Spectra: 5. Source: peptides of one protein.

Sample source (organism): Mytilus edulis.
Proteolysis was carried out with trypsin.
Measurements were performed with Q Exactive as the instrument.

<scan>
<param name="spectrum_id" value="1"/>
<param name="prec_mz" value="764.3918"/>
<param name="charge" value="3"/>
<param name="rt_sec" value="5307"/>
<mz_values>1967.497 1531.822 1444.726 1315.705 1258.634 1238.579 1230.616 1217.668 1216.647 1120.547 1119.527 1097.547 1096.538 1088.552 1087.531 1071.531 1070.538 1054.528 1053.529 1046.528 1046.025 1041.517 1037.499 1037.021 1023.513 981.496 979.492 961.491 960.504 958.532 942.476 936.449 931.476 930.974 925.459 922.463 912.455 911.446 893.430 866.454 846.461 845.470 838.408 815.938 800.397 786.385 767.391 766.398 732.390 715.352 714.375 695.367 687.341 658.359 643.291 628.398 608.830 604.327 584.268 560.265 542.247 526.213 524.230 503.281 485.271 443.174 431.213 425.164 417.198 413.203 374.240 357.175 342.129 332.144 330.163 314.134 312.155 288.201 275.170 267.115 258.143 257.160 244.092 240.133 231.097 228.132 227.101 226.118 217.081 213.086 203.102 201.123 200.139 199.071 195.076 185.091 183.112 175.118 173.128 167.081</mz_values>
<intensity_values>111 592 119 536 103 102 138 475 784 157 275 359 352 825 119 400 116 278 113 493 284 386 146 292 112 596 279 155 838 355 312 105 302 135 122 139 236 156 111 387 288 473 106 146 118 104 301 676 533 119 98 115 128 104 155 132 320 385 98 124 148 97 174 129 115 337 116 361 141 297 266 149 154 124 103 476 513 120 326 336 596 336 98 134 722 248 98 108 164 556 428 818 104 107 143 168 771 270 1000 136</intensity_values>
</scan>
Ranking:
#1 VTETETVSEVKQDIQTEVQK, probability 99%
Peak annotations: 275.17 [y2 +QK], 374.24 [y3 +V], 503.28 [y4 +E], 604.33 [y5 +T], 732.39 [y6 +Q], 845.47 [y7 +I], 960.50 [y8 +D], 1088.55 [y9 +Q], 1216.65 [y10 +K], 608.83 [y10^2], 1315.71 [y11 +V], 658.36 [y11^2], 1531.82 [y13 +SE], 766.40 [y13^2], 815.94 [y14^2 +V], 866.45 [y15^2 +T], 930.97 [y16^2 +E], 981.50 [y17^2 +T], 1046.03 [y18^2 +E], 1096.54 [y19^2 +T], 201.12 [b2 +VT], 330.16 [b3 +E], 431.21 [b4 +T], 560.27 [b5 +E], 257.16 [y2-H2O], 258.14 [y2-NH3], 485.27 [y4-H2O], 714.38 [y6-H2O], 715.35 [y6-NH3], 942.48 [y8-H2O], 1070.54 [y9-H2O], 1071.53 [y9-NH3], 922.46 [y16-NH3^2], 1037.02 [y18-H2O^2], 1037.50 [y18-NH3^2], 1087.53 [y19-H2O^2], 183.11 [b2-H2O], 312.16 [b3-H2O], 413.20 [b4-H2O], 542.25 [b5-H2O], 643.29 [b6-H2O], 173.13 [a2], 199.07 [internal SE-H2O], 200.14 [internal VQ-CO], 203.10 [internal TE-CO], 213.09 [internal TE-H2O], 217.08 [internal SE], 228.13 [internal VQ], 231.10 [internal TE], 244.09 [internal QD], 314.13 [internal TET-H2O], 332.14 [internal TET], 357.18 [internal QDI], 417.20 [internal ETVS], 1046.53 [y18^2 iso1]

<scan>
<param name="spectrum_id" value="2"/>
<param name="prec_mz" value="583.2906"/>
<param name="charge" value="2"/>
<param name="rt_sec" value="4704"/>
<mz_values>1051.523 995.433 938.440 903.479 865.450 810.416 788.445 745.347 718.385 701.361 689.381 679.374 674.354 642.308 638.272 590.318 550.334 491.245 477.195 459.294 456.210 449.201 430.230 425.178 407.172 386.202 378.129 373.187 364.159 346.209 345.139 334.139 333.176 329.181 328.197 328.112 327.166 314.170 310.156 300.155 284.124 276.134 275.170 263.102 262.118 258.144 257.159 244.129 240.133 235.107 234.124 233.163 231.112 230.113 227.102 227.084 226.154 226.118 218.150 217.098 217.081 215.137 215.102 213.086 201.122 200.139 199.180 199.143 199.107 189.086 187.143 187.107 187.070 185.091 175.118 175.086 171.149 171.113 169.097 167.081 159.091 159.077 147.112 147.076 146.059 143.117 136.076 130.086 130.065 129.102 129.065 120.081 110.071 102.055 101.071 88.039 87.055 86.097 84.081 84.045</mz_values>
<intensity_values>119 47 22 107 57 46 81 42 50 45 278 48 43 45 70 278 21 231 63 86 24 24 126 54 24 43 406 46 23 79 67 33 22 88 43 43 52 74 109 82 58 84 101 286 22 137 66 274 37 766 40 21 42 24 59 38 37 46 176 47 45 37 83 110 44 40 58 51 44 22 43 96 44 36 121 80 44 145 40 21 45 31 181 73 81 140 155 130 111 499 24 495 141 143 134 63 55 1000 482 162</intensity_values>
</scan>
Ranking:
#1 DFDVVVSEQK, probability 99%
Peak annotations: 147.11 [y1 +K], 275.17 [y2 +Q], 491.25 [y4 +SE], 590.32 [y5 +V], 689.38 [y6 +V], 788.45 [y7 +V], 903.48 [y8 +D], 263.10 [b2 +DF], 378.13 [b3 +D], 477.20 [b4 +V], 129.10 [y1-H2O], 130.09 [y1-NH3], 257.16 [y2-H2O], 258.14 [y2-NH3], 386.20 [y3-H2O], 88.04 [a1], 235.11 [a2], 449.20 [a4], 314.17 [internal DVV], 345.14 [internal SEQ], 84.05 [immonium E-H2O], 84.08 [immonium K-NH3], 101.07 [immonium Q], 102.06 [immonium E], 120.08 [immonium F]
Probably mixed in: IGEFQMIQAK/2 at m/z 582.80, with 171.11 [b2], 218.15 [y2], 300.16 [b3], 346.21 [y3], 459.29 [y4], 718.39 [y6], 1051.52 [y9]

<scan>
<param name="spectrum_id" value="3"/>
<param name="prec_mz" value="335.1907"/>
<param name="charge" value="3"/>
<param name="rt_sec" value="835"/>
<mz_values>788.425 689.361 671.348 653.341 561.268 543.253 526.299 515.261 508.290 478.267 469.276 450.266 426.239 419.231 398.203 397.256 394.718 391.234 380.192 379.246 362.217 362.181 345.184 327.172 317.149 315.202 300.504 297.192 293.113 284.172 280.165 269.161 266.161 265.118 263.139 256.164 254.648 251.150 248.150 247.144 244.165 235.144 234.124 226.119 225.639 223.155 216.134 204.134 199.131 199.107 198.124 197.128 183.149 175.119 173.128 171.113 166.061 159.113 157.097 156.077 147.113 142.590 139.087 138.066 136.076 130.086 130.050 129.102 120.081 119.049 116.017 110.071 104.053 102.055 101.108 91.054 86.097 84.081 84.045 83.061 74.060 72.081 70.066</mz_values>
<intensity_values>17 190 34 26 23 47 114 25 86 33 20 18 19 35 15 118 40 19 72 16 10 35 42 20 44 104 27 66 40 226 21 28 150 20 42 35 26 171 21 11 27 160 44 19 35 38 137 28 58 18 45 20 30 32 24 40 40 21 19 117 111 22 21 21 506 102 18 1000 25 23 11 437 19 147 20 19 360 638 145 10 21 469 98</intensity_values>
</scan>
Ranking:
#1 SKVYELHK, probability 99%
Peak annotations: 147.11 [y1 +K], 74.06 [y1^2], 284.17 [y2 +H], 142.59 [y2^2], 397.26 [y3 +L], 199.13 [y3^2], 526.30 [y4 +E], 689.36 [y5 +Y], 345.18 [y5^2], 788.43 [y6 +V], 394.72 [y6^2], 216.13 [b2 +SK], 315.20 [b3 +V], 478.27 [b4 +Y], 129.10 [y1-H2O], 130.09 [y1-NH3], 266.16 [y2-H2O], 379.25 [y3-H2O], 508.29 [y4-H2O], 254.65 [y4-H2O^2], 671.35 [y5-H2O], 198.12 [b2-H2O], 199.11 [b2-NH3], 297.19 [b3-H2O], 223.16 [internal LH-CO], 235.14 [internal VY-CO], 251.15 [internal LH], 263.14 [internal VY], 265.12 [internal YE-CO], 293.11 [internal YE], 362.18 [internal ELH-H2O], 380.19 [internal ELH], 391.23 [internal KVY], 543.25 [internal YELH], 72.08 [immonium V], 84.05 [immonium E-H2O], 84.08 [immonium K-NH3], 86.10 [immonium L/I], 101.11 [immonium K], 102.06 [immonium E], 110.07 [immonium H], 136.08 [immonium Y]

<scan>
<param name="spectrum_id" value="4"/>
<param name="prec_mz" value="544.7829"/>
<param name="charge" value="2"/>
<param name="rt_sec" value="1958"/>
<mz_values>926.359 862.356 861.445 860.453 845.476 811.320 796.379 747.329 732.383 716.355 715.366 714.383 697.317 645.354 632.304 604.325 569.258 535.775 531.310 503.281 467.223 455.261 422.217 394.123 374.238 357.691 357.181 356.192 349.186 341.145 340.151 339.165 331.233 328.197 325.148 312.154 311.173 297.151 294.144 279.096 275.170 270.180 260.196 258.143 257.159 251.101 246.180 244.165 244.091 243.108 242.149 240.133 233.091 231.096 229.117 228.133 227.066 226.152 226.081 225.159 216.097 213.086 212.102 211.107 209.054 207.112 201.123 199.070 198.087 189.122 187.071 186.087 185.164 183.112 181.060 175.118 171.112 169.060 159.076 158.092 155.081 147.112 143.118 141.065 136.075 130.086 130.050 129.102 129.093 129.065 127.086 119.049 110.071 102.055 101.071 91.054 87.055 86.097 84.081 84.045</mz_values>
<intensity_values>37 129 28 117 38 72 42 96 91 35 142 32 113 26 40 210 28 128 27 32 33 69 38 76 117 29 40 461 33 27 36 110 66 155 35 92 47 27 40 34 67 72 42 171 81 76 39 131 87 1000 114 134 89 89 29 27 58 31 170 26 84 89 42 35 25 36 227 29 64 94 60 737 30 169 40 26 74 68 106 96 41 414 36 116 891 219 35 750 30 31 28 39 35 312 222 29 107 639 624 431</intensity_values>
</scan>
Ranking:
#1 QDIQTEVQK, probability 99%
Peak annotations: 147.11 [y1 +K], 275.17 [y2 +Q], 374.24 [y3 +V], 503.28 [y4 +E], 604.33 [y5 +T], 732.38 [y6 +Q], 845.48 [y7 +I], 244.09 [b2 +QD], 357.18 [b3 +I], 129.10 [y1-H2O], 130.09 [y1-NH3], 257.16 [y2-H2O], 258.14 [y2-NH3], 714.38 [y6-H2O], 715.37 [y6-NH3], 357.69 [y6-H2O^2], 226.08 [b2-H2O], 227.07 [b2-NH3], 339.17 [b3-H2O], 340.15 [b3-NH3], 467.22 [b4-H2O], 569.26 [b5-NH3], 697.32 [b6-H2O], 796.38 [b7-H2O], 101.07 [a1], 216.10 [a2], 535.78 [prec-H2O^2], 84.05 [immonium E-H2O], 84.08 [immonium K-NH3], 86.10 [immonium L/I], 102.06 [immonium E]

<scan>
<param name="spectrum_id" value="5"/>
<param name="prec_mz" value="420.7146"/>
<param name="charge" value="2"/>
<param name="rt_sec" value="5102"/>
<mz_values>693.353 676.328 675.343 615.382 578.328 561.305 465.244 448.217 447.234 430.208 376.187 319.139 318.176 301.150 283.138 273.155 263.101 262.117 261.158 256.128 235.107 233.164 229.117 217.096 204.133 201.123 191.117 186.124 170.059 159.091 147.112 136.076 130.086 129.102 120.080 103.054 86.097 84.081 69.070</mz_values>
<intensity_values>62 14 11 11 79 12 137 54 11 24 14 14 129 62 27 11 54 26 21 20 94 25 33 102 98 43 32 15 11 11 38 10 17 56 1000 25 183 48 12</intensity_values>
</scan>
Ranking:
#1 FDIFNGK, probability 99%
Peak annotations: 147.11 [y1 +K], 204.13 [y2 +G], 318.18 [y3 +N], 465.24 [y4 +F], 578.33 [y5 +I], 693.35 [y6 +D], 263.10 [b2 +FD], 376.19 [b3 +I], 129.10 [y1-H2O], 130.09 [y1-NH3], 186.12 [y2-H2O], 301.15 [y3-NH3], 447.23 [y4-H2O], 448.22 [y4-NH3], 561.31 [y5-NH3], 675.34 [y6-H2O], 676.33 [y6-NH3], 235.11 [a2], 201.12 [internal DI-CO], 229.12 [internal DI], 233.16 [internal IF-CO], 261.16 [internal IF], 262.12 [internal FN], 319.14 [internal FNG], 84.08 [immonium K-NH3], 86.10 [immonium L/I], 120.08 [immonium F]

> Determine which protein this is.
Protein 4.1 homolog,Cytoskeletal protein 4.1,Band 4.1-like protein 1,Band 4.1-like protein 2,Protein 4.1,Band 4.1-like protein 3 (MEDL_32026, A0A8S3SC82).